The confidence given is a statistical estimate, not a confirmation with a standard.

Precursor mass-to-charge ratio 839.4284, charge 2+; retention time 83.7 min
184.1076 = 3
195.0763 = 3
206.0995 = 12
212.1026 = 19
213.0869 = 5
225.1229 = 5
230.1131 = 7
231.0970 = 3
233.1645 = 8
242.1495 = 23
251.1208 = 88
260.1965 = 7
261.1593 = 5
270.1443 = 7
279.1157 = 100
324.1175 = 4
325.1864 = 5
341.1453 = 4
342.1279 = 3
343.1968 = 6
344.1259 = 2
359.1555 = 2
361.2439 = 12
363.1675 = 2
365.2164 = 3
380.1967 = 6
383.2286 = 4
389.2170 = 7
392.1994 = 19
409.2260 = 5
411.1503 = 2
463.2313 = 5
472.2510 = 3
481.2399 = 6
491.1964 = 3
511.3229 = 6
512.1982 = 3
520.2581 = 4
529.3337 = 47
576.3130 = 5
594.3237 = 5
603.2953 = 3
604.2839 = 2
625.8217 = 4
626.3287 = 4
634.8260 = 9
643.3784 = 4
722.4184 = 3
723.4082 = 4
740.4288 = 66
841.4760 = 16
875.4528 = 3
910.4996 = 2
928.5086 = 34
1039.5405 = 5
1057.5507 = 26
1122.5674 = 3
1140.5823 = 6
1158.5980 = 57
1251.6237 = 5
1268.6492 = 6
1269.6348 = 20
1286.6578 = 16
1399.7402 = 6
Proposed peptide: MFIQTESTPNPATLK
Probability: 0.99
Not ruled out: -
Monoisotopic mass: 1676.8444 Da
Precursor error: -1.3 ppm
Bond coverage: 11 of 14
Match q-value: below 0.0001
Source protein: NifU domain protein (SPO0382, Q5LXH0)
Protein positions: 1-15
Taxon: Ruegeria pomeroyi
Explained peaks:
184.1076 = 3 <int(PN-28)>
195.0763 = 3 <unassigned>
206.0995 = 12 <unassigned>
212.1026 = 19 <int(PN)>
213.0869 = 5 <int(TE-18)>
225.1229 = 5 <unassigned>
230.1131 = 7 <int(QT)>
231.0970 = 3 <int(TE)>
233.1645 = 8 <int(FI-28)>
242.1495 = 23 <int(IQ)>
251.1208 = 88 <a2>
260.1965 = 7 <y2>
261.1593 = 5 <int(FI)>
270.1443 = 7 <int(PAT)>
279.1157 = 100 <b2>
324.1175 = 4 <unassigned>
325.1864 = 5 <int(IQT-18)>
341.1453 = 4 <int(QTE-18)>
342.1279 = 3 <unassigned>
343.1968 = 6 <int(IQT)>
344.1259 = 2 <unassigned>
359.1555 = 2 <int(QTE)>
361.2439 = 12 <y3>
363.1675 = 2 <unassigned>
365.2164 = 3 <unassigned>
380.1967 = 6 <unassigned>
383.2286 = 4 <int(PATL)>
389.2170 = 7 <int(FIQ)>
392.1994 = 19 <b3>
409.2260 = 5 <unassigned>
411.1503 = 2 <unassigned>
463.2313 = 5 <unassigned>
472.2510 = 3 <unassigned>
481.2399 = 6 <int(PNPAT)>
491.1964 = 3 <unassigned>
511.3229 = 6 <y5-18>
512.1982 = 3 <unassigned>
520.2581 = 4 <b4>
529.3337 = 47 <y5>
576.3130 = 5 <unassigned>
594.3237 = 5 <int(PNPATL)>
603.2953 = 3 <b5-18>
604.2839 = 2 <b5-17>
625.8217 = 4 <unassigned>
626.3287 = 4 <unassigned>
634.8260 = 9 <y12-18^2>
643.3784 = 4 <y6>
722.4184 = 3 <y7-18>
723.4082 = 4 <y7-17>
740.4288 = 66 <y7>
841.4760 = 16 <y8>
875.4528 = 3 <unassigned>
910.4996 = 2 <y9-18>
928.5086 = 34 <y9>
1039.5405 = 5 <y10-18>
1057.5507 = 26 <y10>
1122.5674 = 3 <unassigned>
1140.5823 = 6 <y11-18>
1158.5980 = 57 <y11>
1251.6237 = 5 <unassigned>
1268.6492 = 6 <y12-18>
1269.6348 = 20 <y12-17>
1286.6578 = 16 <y12>
1399.7402 = 6 <y13>

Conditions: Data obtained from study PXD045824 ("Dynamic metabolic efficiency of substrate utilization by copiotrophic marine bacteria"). Organisms in this study: Alteromonas macleodii and Ruegeria pomeroyi DSS-3. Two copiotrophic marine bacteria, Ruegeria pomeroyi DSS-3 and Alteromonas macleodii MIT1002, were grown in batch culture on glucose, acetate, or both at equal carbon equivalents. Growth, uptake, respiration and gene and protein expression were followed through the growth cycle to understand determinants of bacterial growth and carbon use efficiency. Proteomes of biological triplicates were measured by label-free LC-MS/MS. Sample details: strain: DSS-3; material: cells; medium: acetate. The proteins underwent trypsin digestion. MS used: Orbitrap Fusion.